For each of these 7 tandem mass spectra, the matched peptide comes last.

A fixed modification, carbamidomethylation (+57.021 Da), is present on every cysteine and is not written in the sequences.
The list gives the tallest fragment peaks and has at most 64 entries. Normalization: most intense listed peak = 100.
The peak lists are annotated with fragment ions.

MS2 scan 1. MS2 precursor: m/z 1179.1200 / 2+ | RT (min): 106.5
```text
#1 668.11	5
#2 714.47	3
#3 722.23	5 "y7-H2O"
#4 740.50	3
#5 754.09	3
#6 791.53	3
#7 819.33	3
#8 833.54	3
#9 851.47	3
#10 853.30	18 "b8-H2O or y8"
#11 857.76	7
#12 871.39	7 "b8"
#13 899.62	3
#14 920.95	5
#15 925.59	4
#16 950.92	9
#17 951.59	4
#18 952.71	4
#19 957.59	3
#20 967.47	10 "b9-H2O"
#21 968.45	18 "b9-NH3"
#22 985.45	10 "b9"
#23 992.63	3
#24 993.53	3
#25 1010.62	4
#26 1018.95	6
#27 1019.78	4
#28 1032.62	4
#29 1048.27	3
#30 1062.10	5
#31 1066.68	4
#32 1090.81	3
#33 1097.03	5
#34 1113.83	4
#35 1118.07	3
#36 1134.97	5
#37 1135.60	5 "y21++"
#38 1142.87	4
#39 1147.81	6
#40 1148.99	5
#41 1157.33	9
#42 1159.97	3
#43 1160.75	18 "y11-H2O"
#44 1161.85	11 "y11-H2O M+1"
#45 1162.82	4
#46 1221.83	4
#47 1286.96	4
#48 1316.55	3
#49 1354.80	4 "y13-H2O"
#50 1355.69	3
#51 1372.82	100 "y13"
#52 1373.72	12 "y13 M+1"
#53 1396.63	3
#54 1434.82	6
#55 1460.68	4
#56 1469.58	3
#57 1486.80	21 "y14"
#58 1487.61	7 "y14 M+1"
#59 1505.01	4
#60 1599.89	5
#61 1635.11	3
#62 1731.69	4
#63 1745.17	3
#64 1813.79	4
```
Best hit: SLNNDDVLNPPLLVLNGFSTSK (highly likely, 90%)
PTMs: none | Monoisotopic mass: 2356.2274 Da | Intensity explained: 55% | Measured neutral mass: 2356.225 Da

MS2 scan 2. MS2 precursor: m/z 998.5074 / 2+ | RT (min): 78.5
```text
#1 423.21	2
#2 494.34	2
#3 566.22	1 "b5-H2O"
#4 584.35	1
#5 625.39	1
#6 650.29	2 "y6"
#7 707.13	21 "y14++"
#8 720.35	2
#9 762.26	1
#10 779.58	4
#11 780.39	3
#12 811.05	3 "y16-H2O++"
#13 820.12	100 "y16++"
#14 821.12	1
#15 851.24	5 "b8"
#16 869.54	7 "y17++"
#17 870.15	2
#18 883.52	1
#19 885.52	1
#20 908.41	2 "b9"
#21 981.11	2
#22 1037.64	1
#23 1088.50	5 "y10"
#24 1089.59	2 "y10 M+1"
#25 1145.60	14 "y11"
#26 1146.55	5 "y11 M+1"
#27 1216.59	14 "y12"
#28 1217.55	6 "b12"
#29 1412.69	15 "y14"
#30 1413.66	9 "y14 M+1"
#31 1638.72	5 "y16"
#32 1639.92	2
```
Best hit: EEVPEPVAGPIVESSVTEK (highly likely, 90%)
PTMs: none | Monoisotopic mass: 1995.0048 Da | Intensity explained: 88% | Measured neutral mass: 1995.000 Da

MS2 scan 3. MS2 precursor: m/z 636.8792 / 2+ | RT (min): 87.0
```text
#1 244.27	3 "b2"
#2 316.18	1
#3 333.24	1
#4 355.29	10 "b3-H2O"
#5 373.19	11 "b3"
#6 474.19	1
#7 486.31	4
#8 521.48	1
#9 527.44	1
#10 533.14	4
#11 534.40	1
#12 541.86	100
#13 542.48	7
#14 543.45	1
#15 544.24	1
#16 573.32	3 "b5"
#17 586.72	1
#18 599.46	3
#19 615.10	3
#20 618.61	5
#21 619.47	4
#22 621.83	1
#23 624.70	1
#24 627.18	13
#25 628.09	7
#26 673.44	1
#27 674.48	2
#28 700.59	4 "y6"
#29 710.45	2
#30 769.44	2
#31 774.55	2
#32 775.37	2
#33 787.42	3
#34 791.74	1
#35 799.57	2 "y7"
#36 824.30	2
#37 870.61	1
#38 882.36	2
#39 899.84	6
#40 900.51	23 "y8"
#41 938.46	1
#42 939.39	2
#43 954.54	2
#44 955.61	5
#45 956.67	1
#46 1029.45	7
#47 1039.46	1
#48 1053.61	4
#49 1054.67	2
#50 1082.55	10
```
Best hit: DKETVNVVLKK (almost certain, 99%)
PTMs: none | Monoisotopic mass: 1271.7449 Da | Intensity explained: 20% | Measured neutral mass: 1271.744 Da

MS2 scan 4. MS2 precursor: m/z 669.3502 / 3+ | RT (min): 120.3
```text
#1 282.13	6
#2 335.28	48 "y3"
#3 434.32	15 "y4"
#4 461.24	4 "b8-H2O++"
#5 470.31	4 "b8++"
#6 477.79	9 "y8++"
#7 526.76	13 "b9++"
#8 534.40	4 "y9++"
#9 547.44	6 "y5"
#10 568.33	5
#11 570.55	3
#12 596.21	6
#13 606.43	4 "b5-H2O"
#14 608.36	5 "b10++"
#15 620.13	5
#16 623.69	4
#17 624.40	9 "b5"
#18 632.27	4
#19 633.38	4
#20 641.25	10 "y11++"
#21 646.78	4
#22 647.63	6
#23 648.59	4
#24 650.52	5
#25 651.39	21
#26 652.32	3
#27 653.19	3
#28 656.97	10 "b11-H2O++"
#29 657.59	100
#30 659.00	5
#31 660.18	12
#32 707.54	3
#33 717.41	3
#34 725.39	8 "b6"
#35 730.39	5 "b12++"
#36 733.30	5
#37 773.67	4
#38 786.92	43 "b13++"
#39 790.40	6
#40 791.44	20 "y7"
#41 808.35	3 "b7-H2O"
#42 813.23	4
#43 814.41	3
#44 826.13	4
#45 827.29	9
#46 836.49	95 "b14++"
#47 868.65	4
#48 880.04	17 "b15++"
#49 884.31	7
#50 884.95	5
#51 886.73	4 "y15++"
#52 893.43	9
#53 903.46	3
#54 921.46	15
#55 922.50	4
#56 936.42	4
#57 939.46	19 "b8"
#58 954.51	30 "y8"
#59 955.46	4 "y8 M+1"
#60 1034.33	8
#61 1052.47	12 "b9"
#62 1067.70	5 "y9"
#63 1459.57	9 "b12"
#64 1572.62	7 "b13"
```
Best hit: FSEFLTTLLYDEIVSTK (almost certain, 99%)
PTMs: none | Monoisotopic mass: 2005.0296 Da | Intensity explained: 58% | Measured neutral mass: 2005.029 Da

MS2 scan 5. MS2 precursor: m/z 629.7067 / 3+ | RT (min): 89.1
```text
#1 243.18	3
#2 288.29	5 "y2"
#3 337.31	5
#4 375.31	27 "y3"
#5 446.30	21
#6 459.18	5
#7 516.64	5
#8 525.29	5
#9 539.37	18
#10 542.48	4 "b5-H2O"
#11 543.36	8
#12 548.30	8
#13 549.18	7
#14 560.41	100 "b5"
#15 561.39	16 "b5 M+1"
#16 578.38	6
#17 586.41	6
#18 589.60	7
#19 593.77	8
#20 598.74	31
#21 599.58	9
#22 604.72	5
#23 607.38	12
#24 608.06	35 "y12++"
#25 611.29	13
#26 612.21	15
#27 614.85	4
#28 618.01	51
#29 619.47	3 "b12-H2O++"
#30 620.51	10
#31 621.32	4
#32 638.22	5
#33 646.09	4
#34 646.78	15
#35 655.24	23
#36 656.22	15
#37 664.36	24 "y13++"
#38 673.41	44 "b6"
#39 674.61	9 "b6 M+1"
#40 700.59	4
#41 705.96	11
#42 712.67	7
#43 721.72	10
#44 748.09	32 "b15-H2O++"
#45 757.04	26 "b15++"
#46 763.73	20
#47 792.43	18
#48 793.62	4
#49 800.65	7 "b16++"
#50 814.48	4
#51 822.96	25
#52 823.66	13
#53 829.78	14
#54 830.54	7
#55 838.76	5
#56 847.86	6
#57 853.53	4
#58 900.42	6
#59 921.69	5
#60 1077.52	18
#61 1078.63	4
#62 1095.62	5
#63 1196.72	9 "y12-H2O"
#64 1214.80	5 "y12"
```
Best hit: EFIGLLGAKKTPLSGSIR (highly likely, 90%)
PTMs: none | Monoisotopic mass: 1886.0989 Da | Intensity explained: 40% | Measured neutral mass: 1886.098 Da

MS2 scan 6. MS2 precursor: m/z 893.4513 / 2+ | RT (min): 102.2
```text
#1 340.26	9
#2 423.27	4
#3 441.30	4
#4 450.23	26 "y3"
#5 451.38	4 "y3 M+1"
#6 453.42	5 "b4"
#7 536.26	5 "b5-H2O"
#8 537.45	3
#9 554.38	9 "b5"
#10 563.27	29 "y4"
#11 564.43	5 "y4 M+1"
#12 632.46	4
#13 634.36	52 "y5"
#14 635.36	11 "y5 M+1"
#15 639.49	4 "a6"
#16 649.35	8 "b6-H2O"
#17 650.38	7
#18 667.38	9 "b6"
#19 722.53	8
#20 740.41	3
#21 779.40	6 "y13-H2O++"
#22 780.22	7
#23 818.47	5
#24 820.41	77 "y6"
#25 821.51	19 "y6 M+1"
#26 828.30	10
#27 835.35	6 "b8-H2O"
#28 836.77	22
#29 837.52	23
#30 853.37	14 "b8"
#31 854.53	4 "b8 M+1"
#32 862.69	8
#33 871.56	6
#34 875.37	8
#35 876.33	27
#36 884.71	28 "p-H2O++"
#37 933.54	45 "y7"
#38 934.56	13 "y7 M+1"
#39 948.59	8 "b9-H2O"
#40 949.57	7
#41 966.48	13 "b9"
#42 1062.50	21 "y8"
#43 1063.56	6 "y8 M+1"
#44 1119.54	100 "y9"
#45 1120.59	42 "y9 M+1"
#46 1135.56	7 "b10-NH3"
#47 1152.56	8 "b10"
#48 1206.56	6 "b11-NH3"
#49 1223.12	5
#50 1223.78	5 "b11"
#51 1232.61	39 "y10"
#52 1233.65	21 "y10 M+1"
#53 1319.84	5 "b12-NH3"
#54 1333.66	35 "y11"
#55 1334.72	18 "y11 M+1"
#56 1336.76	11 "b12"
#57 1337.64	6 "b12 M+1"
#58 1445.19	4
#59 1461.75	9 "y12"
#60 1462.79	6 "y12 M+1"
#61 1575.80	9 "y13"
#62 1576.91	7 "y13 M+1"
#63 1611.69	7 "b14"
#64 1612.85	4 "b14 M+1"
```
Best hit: LPNQTLGEIWALCDR (almost certain, 99%)
PTMs: only the fixed ones | Monoisotopic mass: 1784.8880 Da | Intensity explained: 81% | Measured neutral mass: 1784.888 Da

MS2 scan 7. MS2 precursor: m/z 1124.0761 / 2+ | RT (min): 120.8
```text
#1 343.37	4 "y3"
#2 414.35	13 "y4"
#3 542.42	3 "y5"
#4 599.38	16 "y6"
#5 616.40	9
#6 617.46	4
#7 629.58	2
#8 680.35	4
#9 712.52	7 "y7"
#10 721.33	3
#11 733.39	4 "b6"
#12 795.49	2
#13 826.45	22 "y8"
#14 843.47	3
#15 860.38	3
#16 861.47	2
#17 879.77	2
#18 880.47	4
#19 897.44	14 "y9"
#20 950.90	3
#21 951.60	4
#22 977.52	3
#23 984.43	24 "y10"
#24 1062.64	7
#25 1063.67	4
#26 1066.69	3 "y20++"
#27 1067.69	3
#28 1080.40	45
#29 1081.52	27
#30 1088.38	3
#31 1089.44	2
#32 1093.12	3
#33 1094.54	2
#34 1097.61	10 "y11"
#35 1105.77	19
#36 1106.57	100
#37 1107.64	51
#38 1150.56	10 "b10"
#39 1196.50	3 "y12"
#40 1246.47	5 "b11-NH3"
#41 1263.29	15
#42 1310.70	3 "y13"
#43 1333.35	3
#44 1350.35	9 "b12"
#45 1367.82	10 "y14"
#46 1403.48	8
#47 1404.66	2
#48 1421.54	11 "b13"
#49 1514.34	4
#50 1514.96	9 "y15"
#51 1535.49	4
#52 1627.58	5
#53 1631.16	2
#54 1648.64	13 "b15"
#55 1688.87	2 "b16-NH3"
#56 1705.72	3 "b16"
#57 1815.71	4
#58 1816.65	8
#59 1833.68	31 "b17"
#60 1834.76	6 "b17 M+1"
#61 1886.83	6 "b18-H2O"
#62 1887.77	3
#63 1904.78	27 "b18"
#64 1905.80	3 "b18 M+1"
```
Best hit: DFDEIIFGNVLSANLGQAPAR (almost certain, 99%)
PTMs: none | Monoisotopic mass: 2246.1331 Da | Intensity explained: 42% | Measured neutral mass: 2246.138 Da

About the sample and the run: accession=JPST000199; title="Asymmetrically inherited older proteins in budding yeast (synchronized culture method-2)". The biological source of the sample is Saccharomyces cerevisiae. The digestion used trypsin. Instrument used: LTQ Orbitrap. MS2 resolution: low (0.5 m/z tolerance).